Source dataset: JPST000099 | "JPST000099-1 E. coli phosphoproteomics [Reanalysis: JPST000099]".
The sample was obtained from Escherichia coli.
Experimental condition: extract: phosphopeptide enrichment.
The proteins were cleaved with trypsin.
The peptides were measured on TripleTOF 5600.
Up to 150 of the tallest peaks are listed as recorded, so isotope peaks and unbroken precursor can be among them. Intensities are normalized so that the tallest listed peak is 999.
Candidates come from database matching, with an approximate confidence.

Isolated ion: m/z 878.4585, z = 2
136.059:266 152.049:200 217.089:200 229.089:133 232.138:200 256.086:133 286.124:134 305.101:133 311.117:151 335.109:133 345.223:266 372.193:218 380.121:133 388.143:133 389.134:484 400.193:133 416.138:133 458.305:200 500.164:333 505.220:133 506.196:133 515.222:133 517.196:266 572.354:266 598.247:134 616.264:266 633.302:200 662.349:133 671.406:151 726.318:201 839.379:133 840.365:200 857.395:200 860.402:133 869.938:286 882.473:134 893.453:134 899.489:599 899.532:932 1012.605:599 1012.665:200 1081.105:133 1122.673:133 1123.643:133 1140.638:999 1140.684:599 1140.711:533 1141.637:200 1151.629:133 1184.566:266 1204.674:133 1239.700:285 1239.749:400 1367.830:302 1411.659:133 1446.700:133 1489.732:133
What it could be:
1. TDGDQVQINNVNILGR [confident]
Monoisotopic mass: 1754.8911 Da
Precursor error: +6.4 ppm
Share of listed intensity explained: 51%
Cleavages seen: 10 of 15
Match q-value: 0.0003
From protein: Putative acyl-CoA thioester hydrolase YbhC (ybhC, P46130)
Residues: 235-250
Taxon: Escherichia coli
Residues whose order the peaks leave open: T1-D4, G15-R16
Assigned peaks: [(1140.638, "y10"), (899.489, "y8"), (1012.605, "y9"), (389.134, "b4"), (500.164, "b5-NH3"), (869.938, "p-NH3++"), (1239.700, "y11"), (345.223, "y3"), (517.196, "b5"), (572.354, "y5"), (616.264, "b6"), (1184.566, "b11"), (726.318, "b7-H2O"), (232.138, "y2"), (458.305, "y4"), (840.365, "b8-NH3"), (857.395, "b8"), (1141.637, "y10 M+1"), (671.406, "y6"), (598.247, "b6-H2O"), (882.473, "y8-NH3"), (416.138, "int DGDQ"), (839.379, "b8-H2O"), (1123.643, "y10-NH3"), (1411.659, "b13")]